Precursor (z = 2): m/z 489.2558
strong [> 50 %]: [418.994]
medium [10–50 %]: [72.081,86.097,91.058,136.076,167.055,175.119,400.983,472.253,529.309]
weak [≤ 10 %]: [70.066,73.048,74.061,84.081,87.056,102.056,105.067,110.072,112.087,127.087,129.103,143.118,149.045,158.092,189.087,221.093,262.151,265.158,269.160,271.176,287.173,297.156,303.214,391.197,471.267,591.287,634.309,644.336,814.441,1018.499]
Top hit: YGIDPEKR (confidence 99%)
PTMs: none
Formula: C43H68N12O14
Theoretical neutral mass: 976.4978 Da
Matched intensity: 34%
Cleavages seen: 6 of 7
Protein match: Pyruvate dehydrogenase E1 component (aceE, Q59637)
Precursor neutral mass: 976.497 Da
Fragment annotation:
ion	m/z
immonium L/I	86.097
y1	175.119
immonium Y	136.076
y4	529.309
y7	814.441
y5	644.336
immonium K-NH3	84.081
b2	221.093
y2	303.214
immonium R-NH3	112.087
immonium E	102.056
y1-NH3	158.092
immonium P	70.066
y4(2+)	265.158

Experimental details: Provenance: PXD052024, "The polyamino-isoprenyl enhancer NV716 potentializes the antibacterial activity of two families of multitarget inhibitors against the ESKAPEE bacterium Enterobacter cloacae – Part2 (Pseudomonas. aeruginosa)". The sample was obtained from Pseudomonas aeruginosa BWHPSA046. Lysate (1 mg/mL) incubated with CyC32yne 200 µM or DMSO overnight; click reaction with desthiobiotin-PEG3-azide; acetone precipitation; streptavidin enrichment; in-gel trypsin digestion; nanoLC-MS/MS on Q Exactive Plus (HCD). Experimental condition: strain: PAO1; material: total cell lysate; extract: streptavidin enrichment of desthiobiotin-clicked proteins. The digestion used trypsin. The measurements were made on Q Exactive Plus. These are deconvoluted peaks, so an ion of higher charge, the precursor included, can appear at its 1+ m/z.